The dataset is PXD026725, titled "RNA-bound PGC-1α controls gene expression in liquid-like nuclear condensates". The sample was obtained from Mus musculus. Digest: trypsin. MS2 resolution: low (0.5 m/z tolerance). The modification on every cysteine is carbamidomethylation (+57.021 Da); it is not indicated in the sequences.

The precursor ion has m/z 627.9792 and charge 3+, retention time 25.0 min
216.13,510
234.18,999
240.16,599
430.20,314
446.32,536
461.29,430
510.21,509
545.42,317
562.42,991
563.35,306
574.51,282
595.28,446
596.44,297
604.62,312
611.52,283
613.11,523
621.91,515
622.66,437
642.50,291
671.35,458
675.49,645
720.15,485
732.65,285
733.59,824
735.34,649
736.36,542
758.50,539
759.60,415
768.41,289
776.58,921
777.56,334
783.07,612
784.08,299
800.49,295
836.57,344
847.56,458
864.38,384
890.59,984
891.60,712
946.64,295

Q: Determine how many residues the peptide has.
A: A total of 16 residues.

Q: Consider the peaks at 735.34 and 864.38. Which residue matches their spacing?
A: It works out to 129.04, which fits glutamate (E) (residue mass 129.04).

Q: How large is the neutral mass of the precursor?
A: Take the m/z, subtract 1.00728, multiply what remains by 3, and you get 1880.916 Da.

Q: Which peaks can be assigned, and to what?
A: 234.18 is y2 +SK; 461.29 is y4 +NL; 562.42 is y5 +T; 675.49 is y6 +I; 776.58 is y7 +T; 890.59 is y8 +N; 510.21 is y9++ +K; 574.51 is y10++ +E; 735.34 is b6; 864.38 is b7 +E; 604.62 is b10++ +KNT; 768.41 is b13++ +ITN; 240.16 is b2-H2O; 563.35 is y5 isotope; 777.56 is y7 isotope; 891.60 is y8 isotope

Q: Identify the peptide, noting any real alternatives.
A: KEM[+15.9949]TNDEKNTITNLSK
Certainty: high

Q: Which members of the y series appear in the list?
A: y2, y4, y5, y6, y7, y8, y9 and y10.

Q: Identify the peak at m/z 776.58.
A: The signal at m/z 776.58 corresponds to y7, namely the last 7 residues (TITNLSK), charge 1+.